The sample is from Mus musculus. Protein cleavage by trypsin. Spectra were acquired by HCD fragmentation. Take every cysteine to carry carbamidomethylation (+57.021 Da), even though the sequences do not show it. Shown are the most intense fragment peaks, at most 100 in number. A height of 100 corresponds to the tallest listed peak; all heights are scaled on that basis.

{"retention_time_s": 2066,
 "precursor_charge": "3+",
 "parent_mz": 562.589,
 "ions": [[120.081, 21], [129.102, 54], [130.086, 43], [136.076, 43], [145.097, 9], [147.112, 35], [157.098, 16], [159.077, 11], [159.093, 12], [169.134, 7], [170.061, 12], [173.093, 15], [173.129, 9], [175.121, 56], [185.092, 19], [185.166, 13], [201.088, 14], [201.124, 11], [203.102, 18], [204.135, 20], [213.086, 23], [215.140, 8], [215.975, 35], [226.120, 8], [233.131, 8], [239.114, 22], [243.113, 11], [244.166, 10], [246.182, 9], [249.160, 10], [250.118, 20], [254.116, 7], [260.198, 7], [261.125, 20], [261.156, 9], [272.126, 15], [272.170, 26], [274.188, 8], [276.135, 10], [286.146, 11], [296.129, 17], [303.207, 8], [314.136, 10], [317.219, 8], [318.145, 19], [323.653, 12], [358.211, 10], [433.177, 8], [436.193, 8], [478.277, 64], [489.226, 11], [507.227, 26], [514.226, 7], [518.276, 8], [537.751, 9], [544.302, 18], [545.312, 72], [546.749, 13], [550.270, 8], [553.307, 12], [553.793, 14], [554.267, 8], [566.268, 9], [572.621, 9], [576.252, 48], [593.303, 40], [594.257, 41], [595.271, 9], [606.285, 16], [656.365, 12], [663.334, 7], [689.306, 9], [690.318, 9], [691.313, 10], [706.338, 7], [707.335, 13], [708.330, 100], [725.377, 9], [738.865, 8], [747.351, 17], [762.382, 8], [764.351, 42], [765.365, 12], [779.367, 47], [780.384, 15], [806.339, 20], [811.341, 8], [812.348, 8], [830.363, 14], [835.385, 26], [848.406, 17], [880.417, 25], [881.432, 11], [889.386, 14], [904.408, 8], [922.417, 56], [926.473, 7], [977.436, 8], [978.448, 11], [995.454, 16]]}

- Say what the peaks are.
  * 175.121 = y1+ +R
* 274.188 = y2+ +V
* 478.277 = y4+ +GF
* 593.303 = y5+ +D
* 708.330 = y6+ +N[Deamidated]
* 779.367 = y7+ +A
* 880.417 = y8+ +T
* 995.454 = y9+ +D
* 546.749 = y10++ +P
* 239.114 = b2+ +HT
* 507.227 = b5+ +GPN
* 254.116 = b5++
* 594.257 = b6+ +S
* 691.313 = b7+ +P
* 806.339 = b8+ +D
* 690.318 = y6-H2O+
* 977.436 = y9-H2O+
* 537.751 = y10-H2O++
* 489.226 = b5-H2O+
* 576.252 = b6-H2O+
* 889.386 = b9-H2O+
* 566.268 = a6+
* 314.136 = internal-PDT
* 120.081 = imm F

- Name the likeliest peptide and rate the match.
  HTGPNSPDTAN[Deamidated]DGFVR (99%)

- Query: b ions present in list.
  b2, b5, b6, b7 and b8.

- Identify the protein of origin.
  Heterogeneous nuclear ribonucleoprotein H (Hnrnph1, O35737), residues 99 to 114; it is shared, with other genes numbering 1.

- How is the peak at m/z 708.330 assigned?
  The peak at m/z 708.330 belongs to y6+, i.e. the last 6 residues (NDGFVR), charge 1+.